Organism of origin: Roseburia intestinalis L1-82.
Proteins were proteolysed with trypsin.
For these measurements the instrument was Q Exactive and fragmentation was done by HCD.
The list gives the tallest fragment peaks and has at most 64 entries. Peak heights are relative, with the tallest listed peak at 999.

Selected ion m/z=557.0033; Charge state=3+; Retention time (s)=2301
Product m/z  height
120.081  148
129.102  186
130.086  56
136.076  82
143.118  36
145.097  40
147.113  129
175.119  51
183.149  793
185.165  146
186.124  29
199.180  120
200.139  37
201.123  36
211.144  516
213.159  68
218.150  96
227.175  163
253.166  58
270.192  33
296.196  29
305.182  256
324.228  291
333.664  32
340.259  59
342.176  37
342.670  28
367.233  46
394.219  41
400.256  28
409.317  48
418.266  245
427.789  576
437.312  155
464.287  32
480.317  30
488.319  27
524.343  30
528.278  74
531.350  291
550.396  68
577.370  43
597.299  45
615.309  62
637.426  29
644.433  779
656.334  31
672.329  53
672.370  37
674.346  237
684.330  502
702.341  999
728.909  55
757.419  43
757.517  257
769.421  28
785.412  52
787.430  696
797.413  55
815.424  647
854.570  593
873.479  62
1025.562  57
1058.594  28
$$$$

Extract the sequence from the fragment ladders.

The precursor has m/z 557.0033 and charge 3+, which gives a neutral mass of 1667.988 Da.

Stepping through the y ions from the C-terminus, beginning from water plus a proton (19.018):
y1 147.113: +128.095 = K
y2 218.150: +71.037 = A
y3 305.182: +87.032 = S
y4 418.266: +113.084 = L/I
y5 531.350: +113.084 = L/I
y6 644.433: +113.083 = L/I
y7 757.517: +113.084 = L/I
y8 854.570: +97.053 = P
Spacing between the final y ion and MH+: 814.43 = an unresolved gap

Here is the b series, read from the N-terminus and starting from a proton (1.007):
b2 270.192: +269.185 = possibly L/I + R (order not shown)
b4 528.278: +258.086 = maybe E + E
b5 615.309: +87.031 = S
b6 702.341: +87.032 = S
b7 815.424: +113.083 = L/I
b9 1025.562: +210.138 = possibly L/I + P (order not shown)

These singly charged ions give only part of the sequence: [269.185 Da][258.086 Da]SSLPLLLLSAK. L stands for leucine or isoleucine, which have the same mass.

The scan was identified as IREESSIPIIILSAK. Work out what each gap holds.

- IR: calculated 269.185, observed 269.185
- EE: calculated 258.085, observed 258.086
The whole peptide comes to 1667.982 Da, against 1667.988 measured.

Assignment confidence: almost certain
Peaks accounted for: 147.113: y1, 218.150: y2, 305.182: y3, 418.266: y4, 531.350: y5, 644.433: y6, 757.517: y7, 854.570: y8, 427.789: y8++, 270.192: b2, 528.278: b4, 615.309: b5, 702.341: b6, 815.424: b7, 1025.562: b9, 129.102: y1-H2O, 130.086: y1-NH3, 200.139: y2-H2O, 201.123: y2-NH3, 400.256: y4-H2O, 253.166: b2-NH3, 597.299: b5-H2O, 684.330: b6-H2O, 342.670: b6-H2O++, 797.413: b7-H2O, 674.346: a6, 787.430: a7, 183.149: internal IP-CO, 199.180: internal II-CO, 211.144: internal IP, 227.175: internal II, 324.228: internal IPI, 340.259: internal III, 437.312: internal IPII, 550.396: internal PIIIL, 637.426: internal PIIILS